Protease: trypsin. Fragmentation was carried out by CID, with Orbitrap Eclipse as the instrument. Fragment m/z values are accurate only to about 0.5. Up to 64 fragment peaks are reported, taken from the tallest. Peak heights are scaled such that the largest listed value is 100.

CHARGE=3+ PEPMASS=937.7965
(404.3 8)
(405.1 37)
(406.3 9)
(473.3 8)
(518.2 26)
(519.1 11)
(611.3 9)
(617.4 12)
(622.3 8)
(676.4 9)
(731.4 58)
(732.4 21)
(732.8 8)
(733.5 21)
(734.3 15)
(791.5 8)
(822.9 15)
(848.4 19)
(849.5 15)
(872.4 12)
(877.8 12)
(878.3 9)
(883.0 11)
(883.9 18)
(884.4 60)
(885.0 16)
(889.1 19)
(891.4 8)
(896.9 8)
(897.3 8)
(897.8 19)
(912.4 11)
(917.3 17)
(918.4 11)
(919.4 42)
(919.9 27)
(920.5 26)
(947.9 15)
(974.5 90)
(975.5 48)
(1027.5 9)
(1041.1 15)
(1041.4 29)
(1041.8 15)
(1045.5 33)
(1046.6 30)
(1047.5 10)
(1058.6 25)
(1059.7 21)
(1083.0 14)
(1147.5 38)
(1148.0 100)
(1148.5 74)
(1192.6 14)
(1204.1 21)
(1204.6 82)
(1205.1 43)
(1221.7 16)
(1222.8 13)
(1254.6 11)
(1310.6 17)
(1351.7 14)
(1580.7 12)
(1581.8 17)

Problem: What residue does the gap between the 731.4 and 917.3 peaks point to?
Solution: A difference of 185.9 is observed; it matches tryptophan (W), residue mass 186.1.

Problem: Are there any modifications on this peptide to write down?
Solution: Yes, specifically a TMTpro tag on the N-terminus.

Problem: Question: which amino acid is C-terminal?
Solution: R (arginine).

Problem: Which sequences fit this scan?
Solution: (tmtpro)-VSIEDPLYEDDWAGWNVITER (0.99)

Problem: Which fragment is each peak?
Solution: 404.3 -> b1 | 405.1 -> y3 | 406.3 -> y3+i | 518.2 -> y4 | 519.1 -> y4+i | 617.4 -> y5 | 731.4 -> y6 | 732.4 -> y6+i | 733.5 -> b4 or b10(2+) | 848.4 -> b5 | 877.8 -> y14(2+) | 883.9 -> b12(2+) | 917.3 -> y7 | 918.4 -> y7+i | 919.4 -> b13(2+) | 947.9 -> b14(2+) | 974.5 -> y8 | 975.5 -> y8+i | 1027.5 -> y9-18 | 1041.1 -> b15(2+) | 1045.5 -> y9 | 1058.6 -> b7 | 1059.7 -> b7+i | 1148.0 -> b17(2+) | 1204.1 -> b18(2+) | 1221.7 -> b8 | 1222.8 -> b8+i | 1254.6 -> b19(2+) | 1580.7 -> b11

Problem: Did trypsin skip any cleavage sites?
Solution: Missed cleavages: none.